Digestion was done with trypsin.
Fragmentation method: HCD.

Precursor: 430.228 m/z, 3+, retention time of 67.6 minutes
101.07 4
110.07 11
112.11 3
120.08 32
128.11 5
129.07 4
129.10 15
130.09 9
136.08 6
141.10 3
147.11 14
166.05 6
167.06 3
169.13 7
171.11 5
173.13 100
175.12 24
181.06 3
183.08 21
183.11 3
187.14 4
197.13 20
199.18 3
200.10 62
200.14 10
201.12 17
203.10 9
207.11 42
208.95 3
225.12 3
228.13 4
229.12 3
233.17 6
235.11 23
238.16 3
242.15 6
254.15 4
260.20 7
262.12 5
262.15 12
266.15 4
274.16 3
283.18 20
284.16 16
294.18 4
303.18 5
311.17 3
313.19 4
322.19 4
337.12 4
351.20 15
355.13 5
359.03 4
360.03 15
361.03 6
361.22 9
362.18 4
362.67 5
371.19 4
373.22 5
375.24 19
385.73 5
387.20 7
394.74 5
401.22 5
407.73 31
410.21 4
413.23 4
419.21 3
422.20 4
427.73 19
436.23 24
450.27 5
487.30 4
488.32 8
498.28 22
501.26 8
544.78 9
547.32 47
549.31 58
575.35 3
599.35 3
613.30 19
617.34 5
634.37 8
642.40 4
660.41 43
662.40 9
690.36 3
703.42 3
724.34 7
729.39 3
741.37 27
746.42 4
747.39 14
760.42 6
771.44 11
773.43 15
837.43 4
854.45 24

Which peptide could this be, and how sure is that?
SLSFLQDHSVR
Est. probability: 99%

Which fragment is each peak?
175.12 = y1; 361.22 = y3; 498.28 = y4; 613.30 = y5; 741.37 = y6; 371.19 = y6^2; 854.45 = y7; 427.73 = y7^2; 501.26 = y8^2; 544.78 = y9^2; 401.22 = y10^3; 201.12 = b2; 724.34 = y6-NH3; 362.18 = y6-H2O^2; 362.67 = y6-NH3^2; 837.43 = y7-NH3; 419.21 = y7-NH3^2; 183.11 = b2-H2O; 173.13 = a2; 101.07 = immonium Q; 110.07 = immonium H; 120.08 = immonium F